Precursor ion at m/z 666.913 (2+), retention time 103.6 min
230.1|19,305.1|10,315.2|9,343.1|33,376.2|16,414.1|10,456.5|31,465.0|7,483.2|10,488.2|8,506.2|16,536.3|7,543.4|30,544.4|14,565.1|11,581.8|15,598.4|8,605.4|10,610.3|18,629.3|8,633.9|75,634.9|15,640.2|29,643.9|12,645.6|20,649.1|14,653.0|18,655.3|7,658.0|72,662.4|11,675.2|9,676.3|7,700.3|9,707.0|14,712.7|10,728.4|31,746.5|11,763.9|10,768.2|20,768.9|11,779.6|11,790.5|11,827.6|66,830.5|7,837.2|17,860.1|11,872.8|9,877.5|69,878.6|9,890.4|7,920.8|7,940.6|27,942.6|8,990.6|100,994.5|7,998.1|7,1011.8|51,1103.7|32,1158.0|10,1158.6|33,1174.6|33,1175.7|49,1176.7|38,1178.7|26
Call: [+229.1629]-LLSQGVIAFR (prob. 0.99)
PTMs: a TMT 6/10/11-plex tag on the N-terminus
Theoretical neutral mass: 1331.8128 Da
Protein's organism: Homo sapiens
What each peak is: y4 506.2, y5 605.4, y6 662.4, y7 790.5, y8 877.5, y9 990.6, b1 343.1, b2 456.5, b3 543.4, b5 728.4, b6 827.6, b7 940.6, b8 1011.8, b9 1158.6, y2-NH3 305.1, y3-NH3 376.2, y4-H2O 488.2, b8-NH3 994.5, a1 315.2, precursor-H2O++ 658.0, b3 isotope 544.4, y8 isotope 878.6

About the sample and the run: Sample from Homo sapiens. Sample conditions: fraction: 2. Enzymatic digestion was performed using trypsin. The spectra come from Orbitrap Fusion Lumos, and fragmentation was by CID. MS2 resolution: low (0.5 m/z tolerance).